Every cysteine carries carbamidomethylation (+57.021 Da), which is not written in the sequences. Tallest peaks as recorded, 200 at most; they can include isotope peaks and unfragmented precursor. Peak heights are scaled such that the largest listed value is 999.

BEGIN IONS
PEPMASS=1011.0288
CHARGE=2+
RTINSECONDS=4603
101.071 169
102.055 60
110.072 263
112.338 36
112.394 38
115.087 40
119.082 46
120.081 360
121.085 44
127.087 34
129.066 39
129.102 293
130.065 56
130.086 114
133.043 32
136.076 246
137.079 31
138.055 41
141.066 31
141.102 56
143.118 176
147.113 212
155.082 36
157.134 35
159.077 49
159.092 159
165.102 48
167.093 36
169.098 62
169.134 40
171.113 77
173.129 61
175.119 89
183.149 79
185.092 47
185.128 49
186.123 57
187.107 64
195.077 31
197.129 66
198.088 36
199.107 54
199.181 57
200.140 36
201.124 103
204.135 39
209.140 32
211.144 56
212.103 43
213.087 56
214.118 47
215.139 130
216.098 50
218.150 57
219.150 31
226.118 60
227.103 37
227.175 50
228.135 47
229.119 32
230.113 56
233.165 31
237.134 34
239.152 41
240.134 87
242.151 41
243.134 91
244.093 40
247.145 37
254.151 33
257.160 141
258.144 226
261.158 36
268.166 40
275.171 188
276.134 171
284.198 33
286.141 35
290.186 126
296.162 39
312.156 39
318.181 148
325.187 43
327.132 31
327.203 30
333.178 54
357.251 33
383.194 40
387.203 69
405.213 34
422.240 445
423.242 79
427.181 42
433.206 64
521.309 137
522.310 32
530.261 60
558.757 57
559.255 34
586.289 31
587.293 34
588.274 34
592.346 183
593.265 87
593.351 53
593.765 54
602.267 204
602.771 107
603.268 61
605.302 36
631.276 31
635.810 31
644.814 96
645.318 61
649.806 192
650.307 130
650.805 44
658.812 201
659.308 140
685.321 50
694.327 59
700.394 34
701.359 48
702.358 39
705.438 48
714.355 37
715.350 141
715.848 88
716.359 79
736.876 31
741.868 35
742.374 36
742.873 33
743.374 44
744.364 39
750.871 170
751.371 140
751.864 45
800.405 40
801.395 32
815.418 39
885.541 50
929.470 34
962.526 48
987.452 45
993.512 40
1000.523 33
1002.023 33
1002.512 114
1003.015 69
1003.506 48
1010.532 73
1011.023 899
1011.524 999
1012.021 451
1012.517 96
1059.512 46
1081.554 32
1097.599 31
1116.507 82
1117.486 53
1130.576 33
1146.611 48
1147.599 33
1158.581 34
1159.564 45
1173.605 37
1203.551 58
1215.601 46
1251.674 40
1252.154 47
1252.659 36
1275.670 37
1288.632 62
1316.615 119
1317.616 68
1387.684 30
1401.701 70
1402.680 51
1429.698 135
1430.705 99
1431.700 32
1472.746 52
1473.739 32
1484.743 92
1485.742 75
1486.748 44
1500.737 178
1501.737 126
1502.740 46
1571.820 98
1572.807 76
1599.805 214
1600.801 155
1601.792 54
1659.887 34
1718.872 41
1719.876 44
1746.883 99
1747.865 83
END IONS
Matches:
  PTETERCIESLIAVFQK (90%)
Modified residues: only the fixed ones
Formula: C88H145N23O29S
Monoisotopic mass: 2020.0299 Da
Precursor mass error: +6.5 ppm
Intensity explained: 63%
Backbone bonds with an ion: 10 of 16
Observed mass: 2020.043 Da
Residues the ladder does not order: P1-T2, E3-I8
Marked peaks: 1011.524 prec²⁺ isotope | 1011.023 prec²⁺ | 1012.021 prec²⁺ 2nd isotope | 422.240 y_3 | 120.081 immonium F | 129.102 y_1-H2O | 258.144 y_2-NH3 | 1599.805 b_14 | 147.113 y_1 | 602.267 b_10²⁺ | 658.812 b_11²⁺ | 649.806 b_11-H2O²⁺ | 275.171 y_2 | 592.346 y_5 | 1500.737 b_13 | 276.134 internal FQ | 750.871 b_13²⁺ | 101.071 immonium Q | 1600.801 b_14 isotope | 318.181 internal AVF | 715.350 b_12²⁺ | 257.160 y_2-H2O | 659.308 b_11²⁺ isotope | 751.371 b_13²⁺ isotope | 521.309 y_4 | 1429.698 b_12 | 215.139 internal IE-CO | 650.307 b_11-H2O²⁺ isotope | 1501.737 b_13 isotope | 1316.615 b_11 | 1002.512 prec-NH3²⁺ | 130.086 y_1-NH3 | 602.771 b_10²⁺ isotope | 201.124 internal SL | 1746.883 b_15 | 1430.705 b_12 isotope | 1571.820 a_14 | 1012.517 prec²⁺ 3rd isotope | 243.134 internal IE | 715.848 b_12²⁺ isotope | 593.265 b_10-H2O²⁺ | 1116.507 b_9 | 423.242 y_3 isotope | 171.113 a_2 | 1401.701 a_12 | 1003.015 prec-NH3²⁺ isotope | 1317.616 b_11 isotope | 173.129 internal SL-CO | 603.268 b_10²⁺ 2nd isotope | 102.055 immonium E | 199.181 internal LI-CO | 558.757 b_9²⁺ | 199.107 b_2 | 593.765 b_10-H2O²⁺ isotope | 1601.792 b_14 2nd isotope | 593.351 y_5 isotope | 1472.746 a_13 | 227.175 internal LI | 185.128 internal IA | 1502.740 b_13 2nd isotope | 987.452 b_8 | 650.805 b_11-H2O²⁺ 2nd isotope | 121.085 immonium F isotope | 743.374 b_13-H2O²⁺ 3rd isotope | 1719.876 a_15 isotope | 1718.872 a_15 | 800.405 b_14²⁺ | 247.145 internal VF | 742.374 b_13-H2O²⁺ isotope | 157.134 internal IA-CO | 741.868 b_13-H2O²⁺ | 559.255 b_9²⁺ isotope | 405.213 y_3-NH3 | 284.198 internal IAV | 1002.023 prec-H2O²⁺ | 742.873 b_13-H2O²⁺ 2nd isotope | 522.310 y_4 isotope | 1431.700 b_12 2nd isotope | 1473.739 a_13 isotope | 133.043 immonium C(cam) | 219.150 internal VF-CO

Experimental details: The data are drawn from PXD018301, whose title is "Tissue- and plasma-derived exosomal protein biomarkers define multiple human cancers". Species listed for the study: Homo sapiens and Mus musculus. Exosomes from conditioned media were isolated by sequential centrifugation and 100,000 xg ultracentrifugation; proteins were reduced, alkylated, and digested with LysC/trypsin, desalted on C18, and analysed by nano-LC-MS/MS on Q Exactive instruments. Sample conditions: strain: 4T1 (breast cancer cell line); material: exosomes from cell culture supernatant; extract: sequential ultracentrifugation, tryptic digest. Protease: trypsin. Fragmentation method: HCD.